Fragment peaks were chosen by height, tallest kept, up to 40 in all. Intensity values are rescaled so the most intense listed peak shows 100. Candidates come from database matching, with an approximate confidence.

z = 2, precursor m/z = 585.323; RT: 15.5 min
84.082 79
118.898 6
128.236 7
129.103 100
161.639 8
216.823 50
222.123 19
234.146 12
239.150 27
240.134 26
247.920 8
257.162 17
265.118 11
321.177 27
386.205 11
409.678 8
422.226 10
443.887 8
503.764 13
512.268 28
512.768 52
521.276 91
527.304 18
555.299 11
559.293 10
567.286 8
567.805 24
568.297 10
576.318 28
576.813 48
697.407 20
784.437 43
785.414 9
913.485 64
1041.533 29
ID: KQESGISHRK [confident, 99%]
Mods: none
Calculated mass: 1168.6313 Da
Matched intensity: 74%
Bond coverage: 6 of 9
Protein match: UPF3 regulator of nonsense transcripts homolog B (yeast) (Upf3b, Q3ULL6)
Annotated peaks:
y1-H2O	129.103
y9 2+	521.276
K-NH3 immonium	84.082
y8	913.485
y9-NH3 2+	512.768
precursor-NH3 2+	576.813
y7	784.437
y9	1041.533
precursor-H2O 2+	576.318
b9 2+	512.268
b2-H2O	239.150
b2-NH3	240.134
y6	697.407
y4	527.304
b2	257.162
b9-NH3 2+	503.764
b3	386.205

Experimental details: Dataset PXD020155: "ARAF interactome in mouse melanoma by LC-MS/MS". Species: Mus musculus. Sample conditions: strain: NRAS-mutated mouse melanoma cells; material: cultured melanoma cells; medium: HAM F-12 with 10% fetal bovine serum; extract: anti-ARAF immunoprecipitation, on-bead tryptic digest. Proteolysis: trypsin. Fragmentation was carried out by HCD, with Q Exactive HF-X as the instrument.